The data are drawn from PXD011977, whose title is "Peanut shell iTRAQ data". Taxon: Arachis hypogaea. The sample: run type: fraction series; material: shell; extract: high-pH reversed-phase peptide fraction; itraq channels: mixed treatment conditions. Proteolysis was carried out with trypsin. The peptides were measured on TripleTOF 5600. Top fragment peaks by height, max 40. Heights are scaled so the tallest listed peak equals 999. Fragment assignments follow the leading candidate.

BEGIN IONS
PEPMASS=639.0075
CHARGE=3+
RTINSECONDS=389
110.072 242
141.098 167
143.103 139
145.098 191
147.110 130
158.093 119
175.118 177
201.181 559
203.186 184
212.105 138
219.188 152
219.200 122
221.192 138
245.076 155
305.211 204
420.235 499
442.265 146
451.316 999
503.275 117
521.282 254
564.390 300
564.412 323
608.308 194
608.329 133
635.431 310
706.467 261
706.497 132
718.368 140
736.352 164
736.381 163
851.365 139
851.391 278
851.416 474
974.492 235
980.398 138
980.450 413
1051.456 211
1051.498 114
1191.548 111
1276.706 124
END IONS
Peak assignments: 245.076 is int DE, 305.211 is intact tag, 420.235 is b1, 451.316 is y1, 503.275 is b2-H2O, 521.282 is b2, 564.412 is y2, 608.329 is b3, 635.431 is y3, 706.467 is y4, 718.368 is b4-H2O, 736.381 is b4, 851.416 is b5, 980.450 is b6, 1051.498 is b7, 1191.548 is b9-H2O
Putative IDs:
1. [iTRAQ8plex]-DTSQDEAGTAAIK[iTRAQ8plex] (very high)
Formula: C66[13C]14H135N21[15N]2O30
Precursor error: -7.8 ppm
Matched intensity: 51%
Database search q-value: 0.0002
Precursor neutral mass: 1914.001 Da
Residues the ladder does not order: G8-T9